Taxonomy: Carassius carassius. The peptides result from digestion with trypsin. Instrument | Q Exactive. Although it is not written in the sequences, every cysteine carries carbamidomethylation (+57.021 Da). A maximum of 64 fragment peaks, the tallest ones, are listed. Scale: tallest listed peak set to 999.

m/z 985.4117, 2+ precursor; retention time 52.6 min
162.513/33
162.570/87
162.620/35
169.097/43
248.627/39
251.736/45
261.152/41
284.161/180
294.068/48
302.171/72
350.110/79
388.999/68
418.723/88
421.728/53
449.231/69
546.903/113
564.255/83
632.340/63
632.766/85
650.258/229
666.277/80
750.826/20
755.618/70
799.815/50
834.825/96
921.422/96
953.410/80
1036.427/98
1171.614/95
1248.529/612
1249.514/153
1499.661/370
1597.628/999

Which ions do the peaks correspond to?
internal-AP (169.097), y2 (261.152), b3-H2O (284.161), b3 (302.171), internal-PAT[+79.9663] (350.110), y4 (449.231), y5 (564.255), y12-H3PO4++ (666.277), y15++ (834.825), y8 (921.422), y9 (1036.427), y11 (1248.529), y14-H3PO4 (1499.661), y14 (1597.628)

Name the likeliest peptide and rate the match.
TSIAPAT[+79.9663]PDDEEVDTSNK, 90%